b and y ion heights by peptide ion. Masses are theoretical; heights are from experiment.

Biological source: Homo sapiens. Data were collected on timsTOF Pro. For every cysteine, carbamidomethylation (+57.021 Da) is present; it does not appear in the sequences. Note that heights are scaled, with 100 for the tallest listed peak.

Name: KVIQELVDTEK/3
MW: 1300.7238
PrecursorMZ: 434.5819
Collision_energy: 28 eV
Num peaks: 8
296.15 85 y5++
352.69 92 y6++
417.22 88 y7++
492.23 45 y4
537.79 49 y9++
578.32 45 b10++
591.30 54 y5
704.38 100 y6

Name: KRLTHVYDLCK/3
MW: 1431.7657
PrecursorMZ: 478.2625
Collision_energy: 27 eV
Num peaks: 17
307.14 43 y2
318.70 46 b5++
349.66 38 y5++
368.23 65 b6++
420.23 39 y3
449.77 36 b7++
499.34 62 b4
507.28 100 b8++
535.25 26 y4
563.82 54 b9++
636.39 68 b5
652.84 40 y10++
698.32 39 y5
735.46 11 b6
797.39 35 y6
934.45 16 y7
1013.55 23 b8

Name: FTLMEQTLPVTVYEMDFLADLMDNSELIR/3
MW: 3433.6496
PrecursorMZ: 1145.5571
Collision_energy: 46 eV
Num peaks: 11
530.33 71 y4
731.40 100 y6
750.35 66 b6
846.43 33 y7
964.48 25 b8
977.47 47 y8
1061.53 41 b9
1160.60 11 b10
1205.58 66 y10
1261.65 63 b11
1276.62 24 y11

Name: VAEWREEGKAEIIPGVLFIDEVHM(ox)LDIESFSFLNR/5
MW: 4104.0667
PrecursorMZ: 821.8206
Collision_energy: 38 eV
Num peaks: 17
402.25 92 y3
549.31 40 y4
636.35 100 y5
643.31 23 b11++
699.85 86 b12++
771.38 41 b6
783.41 73 y6
804.92 54 b14++
833.43 80 b15++
862.43 36 y14++
870.45 24 y7
882.97 67 b16++
900.42 36 b7
1041.00 43 y17++
1085.54 39 b9
1112.57 51 y9
1285.62 27 b11

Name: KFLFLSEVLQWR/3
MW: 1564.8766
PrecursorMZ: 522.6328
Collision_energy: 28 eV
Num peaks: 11
361.20 100 y2
389.25 50 b3
489.26 50 y3
536.32 29 b4
589.32 89 y9++
602.34 80 y4
603.35 81 b10++
649.41 80 b5
701.41 46 y5
865.48 8 b7
964.55 55 b8

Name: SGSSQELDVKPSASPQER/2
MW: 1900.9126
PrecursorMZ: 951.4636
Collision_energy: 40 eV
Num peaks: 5
689.31 100 b7
804.34 13 b8
871.43 69 y8
1098.59 89 y10
1215.59 12 b12

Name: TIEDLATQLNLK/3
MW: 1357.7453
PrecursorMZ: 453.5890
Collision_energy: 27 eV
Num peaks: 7
260.20 100 y2
374.24 50 y3
459.21 36 b4
487.32 40 y4
572.29 57 b5
615.38 67 y5
716.43 43 y6